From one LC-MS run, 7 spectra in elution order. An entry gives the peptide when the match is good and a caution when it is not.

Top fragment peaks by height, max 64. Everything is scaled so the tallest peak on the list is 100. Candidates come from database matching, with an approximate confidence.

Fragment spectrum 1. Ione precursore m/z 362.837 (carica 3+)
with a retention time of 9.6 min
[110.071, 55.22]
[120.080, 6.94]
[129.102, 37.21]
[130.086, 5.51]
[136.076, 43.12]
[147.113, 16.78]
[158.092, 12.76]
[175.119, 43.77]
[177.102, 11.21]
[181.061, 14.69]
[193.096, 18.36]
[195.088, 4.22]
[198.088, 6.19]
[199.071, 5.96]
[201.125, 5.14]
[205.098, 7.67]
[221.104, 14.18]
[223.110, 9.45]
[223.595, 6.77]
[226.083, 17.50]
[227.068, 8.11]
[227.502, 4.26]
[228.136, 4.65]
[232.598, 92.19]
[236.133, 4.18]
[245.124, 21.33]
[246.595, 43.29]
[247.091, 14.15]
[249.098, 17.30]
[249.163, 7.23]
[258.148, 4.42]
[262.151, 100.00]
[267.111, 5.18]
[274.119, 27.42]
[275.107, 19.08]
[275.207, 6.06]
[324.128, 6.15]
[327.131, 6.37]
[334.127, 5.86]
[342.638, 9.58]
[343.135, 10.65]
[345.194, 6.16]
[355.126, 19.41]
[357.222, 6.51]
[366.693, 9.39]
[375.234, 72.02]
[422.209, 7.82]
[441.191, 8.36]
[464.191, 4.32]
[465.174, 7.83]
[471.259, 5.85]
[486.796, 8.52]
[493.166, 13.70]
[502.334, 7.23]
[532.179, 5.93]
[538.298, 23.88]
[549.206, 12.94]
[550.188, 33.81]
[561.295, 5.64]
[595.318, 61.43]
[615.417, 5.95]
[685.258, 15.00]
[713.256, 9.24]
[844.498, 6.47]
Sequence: QDE(-18.01)HGYISR (prob. 85%); alternatively QD(-18.01)EHGYISR (prob. 5%)
Protein: Heat shock protein beta-1 (HSPB1, Q3T149) | Protein's organism: Bos taurus
Fragment ions, taking the likeliest candidate: 175.119 y1+, 262.151 y2+, 375.234 y3+, 538.298 y4+, 595.318 y5+, 366.693 y6++, 422.209 y7++, 355.126 b3+, 246.595 b4++, 549.206 b5+, 275.107 b5++, 158.092 y1-NH3+, 245.124 y2-NH3+, 357.222 y3-H2O+, 226.083 b2-H2O+, 227.068 b2-NH3+, 532.179 b5-NH3+, 327.131 a3+, 195.088 HG internal, 201.125 IS internal, 221.104 E(-18.01)H-CO internal, 249.098 E(-18.01)H internal, 110.071 H immonium, 136.076 Y immonium

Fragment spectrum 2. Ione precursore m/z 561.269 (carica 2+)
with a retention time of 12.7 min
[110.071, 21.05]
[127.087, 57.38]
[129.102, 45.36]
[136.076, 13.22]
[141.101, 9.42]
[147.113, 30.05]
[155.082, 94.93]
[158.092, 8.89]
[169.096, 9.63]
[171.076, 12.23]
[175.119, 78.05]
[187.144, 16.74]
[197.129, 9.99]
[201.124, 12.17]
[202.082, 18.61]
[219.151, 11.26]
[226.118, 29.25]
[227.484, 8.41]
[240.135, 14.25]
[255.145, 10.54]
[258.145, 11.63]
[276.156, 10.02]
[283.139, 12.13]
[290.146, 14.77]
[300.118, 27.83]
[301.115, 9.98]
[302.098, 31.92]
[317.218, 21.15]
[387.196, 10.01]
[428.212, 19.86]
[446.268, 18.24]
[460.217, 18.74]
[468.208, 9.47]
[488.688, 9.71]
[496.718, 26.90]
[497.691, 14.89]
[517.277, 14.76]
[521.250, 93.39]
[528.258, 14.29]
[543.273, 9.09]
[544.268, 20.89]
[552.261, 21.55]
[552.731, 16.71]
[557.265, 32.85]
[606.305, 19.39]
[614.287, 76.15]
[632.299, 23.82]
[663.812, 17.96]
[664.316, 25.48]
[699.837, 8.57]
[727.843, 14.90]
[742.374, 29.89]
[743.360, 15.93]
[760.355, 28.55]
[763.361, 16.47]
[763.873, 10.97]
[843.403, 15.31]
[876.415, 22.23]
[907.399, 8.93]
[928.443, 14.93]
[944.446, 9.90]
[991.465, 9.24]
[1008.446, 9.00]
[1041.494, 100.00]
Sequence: LTM(+15.99)QN(+0.98)LNDR (prob. 45%); alternatively ITM(+15.99)QN(+0.98)LNDR (prob. 45%)
Fragment ions, taking the likeliest candidate: 175.119 y1+, 290.146 y2+, 517.277 y4+, 632.299 y5+, 760.355 y6+, 907.399 y7+, 1008.446 y8+, 158.092 y1-NH3+, 614.287 y5-H2O+, 944.446 y8-CH4SO+, 197.129 b2-H2O+, 187.144 a2+, 552.261 prec-H2O++

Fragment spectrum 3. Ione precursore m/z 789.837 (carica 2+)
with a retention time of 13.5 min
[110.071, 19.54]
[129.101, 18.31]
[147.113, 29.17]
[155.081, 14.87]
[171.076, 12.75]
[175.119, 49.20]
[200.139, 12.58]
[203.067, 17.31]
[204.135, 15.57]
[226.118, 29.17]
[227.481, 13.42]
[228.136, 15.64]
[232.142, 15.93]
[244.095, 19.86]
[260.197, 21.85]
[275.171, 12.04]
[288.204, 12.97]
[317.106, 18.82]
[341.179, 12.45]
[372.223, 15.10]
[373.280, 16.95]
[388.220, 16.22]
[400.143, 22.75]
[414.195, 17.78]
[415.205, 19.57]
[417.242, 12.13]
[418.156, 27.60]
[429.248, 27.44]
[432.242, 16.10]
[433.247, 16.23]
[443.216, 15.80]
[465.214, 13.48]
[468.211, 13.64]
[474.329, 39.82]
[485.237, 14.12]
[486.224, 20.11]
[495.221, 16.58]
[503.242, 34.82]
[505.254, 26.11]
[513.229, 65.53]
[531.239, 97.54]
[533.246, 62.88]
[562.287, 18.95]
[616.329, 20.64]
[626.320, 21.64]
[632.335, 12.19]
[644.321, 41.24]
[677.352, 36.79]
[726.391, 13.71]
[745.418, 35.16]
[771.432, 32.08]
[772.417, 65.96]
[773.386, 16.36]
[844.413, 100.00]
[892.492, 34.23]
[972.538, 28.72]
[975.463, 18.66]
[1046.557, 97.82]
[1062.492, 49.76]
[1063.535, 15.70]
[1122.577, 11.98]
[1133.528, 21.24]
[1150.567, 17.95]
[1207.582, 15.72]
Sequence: N(+0.98)SDQASMPDNTAAQK (prob. 85%); alternatively NSDQ(+0.98)ASMPDNTAAQK (prob. 10%)
Protein: Myosin-9 (MYH9, F1MQ37) | Protein's organism: Bos taurus
Fragment ions, taking the likeliest candidate: 147.113 y1+, 275.171 y2+, 417.242 y4+, 632.335 y6+, 844.413 y8+, 975.463 y9+, 1062.492 y10+, 1133.528 y11+, 203.067 b2+, 129.101 y1-H2O+, 414.195 y8-NH3++

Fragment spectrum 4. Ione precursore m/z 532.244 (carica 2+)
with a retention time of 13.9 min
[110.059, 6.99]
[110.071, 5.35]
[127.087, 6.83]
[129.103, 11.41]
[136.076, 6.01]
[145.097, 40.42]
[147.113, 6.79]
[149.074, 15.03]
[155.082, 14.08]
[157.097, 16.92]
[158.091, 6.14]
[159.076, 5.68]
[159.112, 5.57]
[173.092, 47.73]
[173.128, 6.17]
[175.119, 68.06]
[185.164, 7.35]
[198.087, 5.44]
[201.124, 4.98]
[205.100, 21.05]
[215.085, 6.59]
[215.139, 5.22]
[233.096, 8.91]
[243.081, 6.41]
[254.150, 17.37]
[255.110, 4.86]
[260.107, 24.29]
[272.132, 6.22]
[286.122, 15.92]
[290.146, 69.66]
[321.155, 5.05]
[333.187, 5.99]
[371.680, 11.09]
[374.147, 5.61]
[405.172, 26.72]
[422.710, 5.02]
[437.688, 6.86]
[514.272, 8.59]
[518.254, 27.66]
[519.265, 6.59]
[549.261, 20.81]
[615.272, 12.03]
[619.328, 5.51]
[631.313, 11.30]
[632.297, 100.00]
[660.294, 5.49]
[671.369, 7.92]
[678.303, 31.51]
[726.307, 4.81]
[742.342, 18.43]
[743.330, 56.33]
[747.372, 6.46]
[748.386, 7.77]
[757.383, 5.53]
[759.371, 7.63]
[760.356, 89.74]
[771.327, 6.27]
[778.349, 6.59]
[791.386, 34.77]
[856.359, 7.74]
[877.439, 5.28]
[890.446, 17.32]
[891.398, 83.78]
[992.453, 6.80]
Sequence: ATMQNLN(+0.98)DR (prob. 99%)
Fragment ions: 175.119 y1+, 290.146 y2+, 405.172 y3+, 518.254 y4+, 632.297 y5+, 760.356 y6+, 891.398 y7+, 992.453 y8+, 173.092 b2+, 158.091 y1-NH3+, 272.132 y2-H2O+, 615.272 y5-NH3+, 742.342 y6-H2O+, 743.330 y6-NH3+, 371.680 y6-H2O++, 437.688 y7-NH3++, 155.082 b2-H2O+, 286.122 b3-H2O+, 145.097 a2+, 205.100 TM-CO internal, 215.085 TM-H2O internal, 233.096 TM internal, 260.107 MQ internal, 374.147 MQN internal

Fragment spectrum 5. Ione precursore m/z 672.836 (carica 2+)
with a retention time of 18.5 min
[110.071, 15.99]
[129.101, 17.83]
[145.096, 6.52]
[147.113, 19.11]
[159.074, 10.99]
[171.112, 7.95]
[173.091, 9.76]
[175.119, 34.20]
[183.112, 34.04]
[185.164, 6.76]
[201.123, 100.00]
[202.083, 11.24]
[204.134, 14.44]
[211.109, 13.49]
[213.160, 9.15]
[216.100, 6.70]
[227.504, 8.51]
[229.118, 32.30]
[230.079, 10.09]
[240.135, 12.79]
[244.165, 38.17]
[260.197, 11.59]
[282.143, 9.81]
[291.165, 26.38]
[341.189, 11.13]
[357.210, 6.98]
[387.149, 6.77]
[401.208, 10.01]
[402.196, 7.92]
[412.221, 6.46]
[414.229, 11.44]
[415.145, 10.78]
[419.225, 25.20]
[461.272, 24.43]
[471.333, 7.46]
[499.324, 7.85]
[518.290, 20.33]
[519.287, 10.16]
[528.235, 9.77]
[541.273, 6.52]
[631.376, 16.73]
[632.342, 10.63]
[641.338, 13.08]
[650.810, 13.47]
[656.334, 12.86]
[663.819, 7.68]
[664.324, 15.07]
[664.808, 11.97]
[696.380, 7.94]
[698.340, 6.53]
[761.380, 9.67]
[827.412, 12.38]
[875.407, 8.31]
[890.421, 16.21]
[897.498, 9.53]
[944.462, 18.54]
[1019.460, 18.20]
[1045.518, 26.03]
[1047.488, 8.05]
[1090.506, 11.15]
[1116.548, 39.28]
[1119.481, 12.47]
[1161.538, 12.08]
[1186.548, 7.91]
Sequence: EVATN(-17.03)SELVQSGK (prob. 70%)
Fragment ions: 147.113 y1+, 204.134 y2+, 291.165 y3+, 419.225 y4+, 518.290 y5+, 631.376 y6+, 944.462 y9+, 1045.518 y10+, 1116.548 y11+, 229.118 b2+, 401.208 b4+, 129.101 y1-H2O+, 402.196 y4-NH3+, 211.109 b2-H2O+, 282.143 b3-H2O+, 201.123 a2+, 663.819 prec-H2O++, 664.324 prec-NH3++, 145.096 AT-CO internal, 171.112 VA internal, 173.091 AT internal, 185.164 LV-CO internal, 213.160 LV internal, 415.145 TN(-17.03)SE internal

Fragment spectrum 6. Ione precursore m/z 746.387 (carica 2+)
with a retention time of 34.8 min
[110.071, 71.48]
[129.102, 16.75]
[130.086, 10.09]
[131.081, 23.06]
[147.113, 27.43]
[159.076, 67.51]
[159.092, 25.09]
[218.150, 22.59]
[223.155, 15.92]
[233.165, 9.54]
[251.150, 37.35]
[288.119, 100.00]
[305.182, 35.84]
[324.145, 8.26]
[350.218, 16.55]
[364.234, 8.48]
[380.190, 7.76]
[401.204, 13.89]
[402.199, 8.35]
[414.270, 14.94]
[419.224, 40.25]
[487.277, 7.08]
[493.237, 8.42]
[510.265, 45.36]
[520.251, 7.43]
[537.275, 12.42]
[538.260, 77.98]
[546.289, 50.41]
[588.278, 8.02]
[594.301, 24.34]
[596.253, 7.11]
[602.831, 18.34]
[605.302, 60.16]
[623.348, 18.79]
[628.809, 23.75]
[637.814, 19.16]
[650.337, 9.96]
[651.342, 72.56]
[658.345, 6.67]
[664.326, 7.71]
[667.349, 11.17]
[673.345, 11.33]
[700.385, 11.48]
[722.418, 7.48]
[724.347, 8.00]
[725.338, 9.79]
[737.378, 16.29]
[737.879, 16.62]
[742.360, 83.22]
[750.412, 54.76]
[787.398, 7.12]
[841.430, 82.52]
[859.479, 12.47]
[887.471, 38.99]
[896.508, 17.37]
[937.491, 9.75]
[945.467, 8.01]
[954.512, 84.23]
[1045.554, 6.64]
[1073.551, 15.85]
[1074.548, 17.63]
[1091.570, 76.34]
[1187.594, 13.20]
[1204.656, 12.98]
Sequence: SAELHLVHWNSAK (prob. 99%)
Termini: one end was not made by the enzyme
Fragment ions: 147.113 y1+, 218.150 y2+, 305.182 y3+, 419.224 y4+, 605.302 y5+, 742.360 y6+, 841.430 y7+, 954.512 y8+, 1091.570 y9+, 546.289 y9++, 1204.656 y10+, 602.831 y10++, 667.349 y11++, 159.076 b2+, 288.119 b3+, 401.204 b4+, 538.260 b5+, 651.342 b6+, 750.412 b7+, 887.471 b8+, 1073.551 b9+, 537.275 b9++, 1187.594 b10+, 594.301 b10++, 637.814 b11++, 129.102 y1-H2O+, 130.086 y1-NH3+, 402.199 y4-NH3+, 588.278 y5-NH3+, 724.347 y6-H2O+, 725.338 y6-NH3+, 937.491 y8-NH3+, 1074.548 y9-NH3+, 658.345 y11-H2O++, 520.251 b5-H2O+, 628.809 b11-H2O++, 664.326 b12-H2O++, 131.081 a2+, 510.265 a5+, 623.348 a6+, 722.418 a7+, 859.479 a8+, 1045.554 a9+, 737.378 prec-H2O++, 737.879 prec-NH3++, 223.155 LH-CO internal, 251.150 LH internal, 324.145 HW internal, 350.218 HLV internal, 364.234 LHL internal, 380.190 ELH internal, 487.277 HLVH internal, 110.071 H immonium, 159.092 W immonium

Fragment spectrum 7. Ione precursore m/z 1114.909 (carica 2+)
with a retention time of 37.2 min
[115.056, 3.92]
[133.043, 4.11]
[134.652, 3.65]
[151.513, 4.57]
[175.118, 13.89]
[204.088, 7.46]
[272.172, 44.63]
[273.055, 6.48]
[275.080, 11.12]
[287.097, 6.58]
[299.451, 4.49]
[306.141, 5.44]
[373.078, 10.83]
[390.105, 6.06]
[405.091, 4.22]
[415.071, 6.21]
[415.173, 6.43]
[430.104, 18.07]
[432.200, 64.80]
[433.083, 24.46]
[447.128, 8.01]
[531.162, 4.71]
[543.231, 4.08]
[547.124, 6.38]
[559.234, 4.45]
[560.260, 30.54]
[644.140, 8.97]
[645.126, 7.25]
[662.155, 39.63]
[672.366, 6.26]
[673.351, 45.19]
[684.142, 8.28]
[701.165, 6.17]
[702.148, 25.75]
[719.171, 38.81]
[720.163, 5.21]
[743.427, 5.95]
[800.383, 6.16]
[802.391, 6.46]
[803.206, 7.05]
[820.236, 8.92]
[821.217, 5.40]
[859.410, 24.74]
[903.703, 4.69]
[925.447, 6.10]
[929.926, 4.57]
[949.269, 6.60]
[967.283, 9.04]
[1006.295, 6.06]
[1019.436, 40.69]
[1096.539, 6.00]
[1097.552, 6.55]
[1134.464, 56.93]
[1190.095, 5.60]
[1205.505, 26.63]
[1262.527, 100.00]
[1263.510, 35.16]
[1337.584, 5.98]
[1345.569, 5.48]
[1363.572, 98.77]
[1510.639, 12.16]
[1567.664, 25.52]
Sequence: C(+39.99)EC(+57.02)NDGFTGADC(+57.02)GELQC(+57.02)PR (prob. 75%)
Fragment ions: 175.118 y1+, 272.172 y2+, 432.200 y3+, 560.260 y4+, 673.351 y5+, 802.391 y6+, 859.410 y7+, 1019.436 y8+, 1134.464 y9+, 1205.505 y10+, 1262.527 y11+, 1363.572 y12+, 1510.639 y13+, 1567.664 y14+, 273.055 b2+, 433.083 b3+, 547.124 b4+, 662.155 b5+, 719.171 b6+, 967.283 b8+, 415.173 y3-NH3+, 543.231 y4-NH3+, 1345.569 y12-H2O+, 415.071 b3-H2O+, 644.140 b5-H2O+, 645.126 b5-NH3+, 701.165 b6-H2O+, 702.148 b6-NH3+, 949.269 b8-H2O+, 1006.295 b9-H2O+, 405.091 a3+, 275.080 C(+57.02)N internal, 287.097 NDG internal, 390.105 C(+57.02)ND internal, 447.128 C(+57.02)NDG internal, 133.043 C(cam) immonium

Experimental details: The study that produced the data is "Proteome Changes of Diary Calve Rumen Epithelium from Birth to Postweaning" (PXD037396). Source organism: Bos taurus. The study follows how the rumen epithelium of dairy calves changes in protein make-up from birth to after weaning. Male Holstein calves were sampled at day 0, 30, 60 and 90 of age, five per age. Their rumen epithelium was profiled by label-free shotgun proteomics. Sample conditions: strain: Holstein; material: rumen epithelium. The digesting enzyme was trypsin. Measured on Q Exactive HF (HCD).